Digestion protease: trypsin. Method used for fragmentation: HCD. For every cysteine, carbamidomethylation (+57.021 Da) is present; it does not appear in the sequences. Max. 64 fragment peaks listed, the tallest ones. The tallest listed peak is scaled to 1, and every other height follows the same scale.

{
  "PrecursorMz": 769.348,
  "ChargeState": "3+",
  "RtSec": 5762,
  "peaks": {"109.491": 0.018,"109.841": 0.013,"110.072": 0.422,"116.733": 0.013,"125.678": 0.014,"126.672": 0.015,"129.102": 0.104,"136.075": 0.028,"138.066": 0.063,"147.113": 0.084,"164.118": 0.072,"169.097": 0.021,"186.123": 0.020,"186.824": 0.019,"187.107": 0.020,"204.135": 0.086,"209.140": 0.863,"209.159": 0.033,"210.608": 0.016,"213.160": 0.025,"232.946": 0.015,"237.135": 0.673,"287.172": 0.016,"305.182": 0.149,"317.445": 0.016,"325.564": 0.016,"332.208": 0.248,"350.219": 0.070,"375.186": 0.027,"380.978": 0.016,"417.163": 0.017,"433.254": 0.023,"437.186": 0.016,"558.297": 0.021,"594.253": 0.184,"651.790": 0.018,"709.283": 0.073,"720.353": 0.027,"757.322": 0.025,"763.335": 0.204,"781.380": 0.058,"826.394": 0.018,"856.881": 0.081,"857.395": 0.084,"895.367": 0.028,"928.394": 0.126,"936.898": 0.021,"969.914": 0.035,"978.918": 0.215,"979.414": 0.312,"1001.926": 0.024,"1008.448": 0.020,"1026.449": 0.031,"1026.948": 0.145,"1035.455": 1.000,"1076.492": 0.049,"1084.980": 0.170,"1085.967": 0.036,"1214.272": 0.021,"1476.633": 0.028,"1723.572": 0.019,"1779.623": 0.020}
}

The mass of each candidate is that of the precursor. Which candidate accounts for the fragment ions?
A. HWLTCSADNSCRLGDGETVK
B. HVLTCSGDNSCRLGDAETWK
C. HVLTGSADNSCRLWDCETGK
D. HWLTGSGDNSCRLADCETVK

HVLTGSADNSCRLWDCETGK, candidate C. Number of matched b and y ions: 2 for A, 8 for B, 17 for C and 2 for D.

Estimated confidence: confident
Assignments: 147.113 -> y1; 204.135 -> y2; 305.182 -> y3; 594.253 -> y5; 709.283 -> y6; 895.367 -> y7; 1008.448 -> y8; 763.335 -> y12^2; 928.394 -> y16^2; 978.918 -> y17^2; 1035.455 -> y18^2; 1084.980 -> y19^2; 237.135 -> b2; 350.219 -> b3; 781.380 -> b8; 856.881 -> b15^2; 936.898 -> b16^2; 129.102 -> y1-H2O; 186.123 -> y2-H2O; 187.107 -> y2-NH3; 287.172 -> y3-H2O; 969.914 -> y17-H2O^2; 1026.449 -> y18-H2O^2; 1026.948 -> y18-NH3^2; 1076.492 -> y19-NH3^2; 332.208 -> b3-H2O; 433.254 -> b4-H2O; 209.140 -> a2; 213.160 -> internal VL; 110.072 -> H immonium; 979.414 -> y17^2 isotope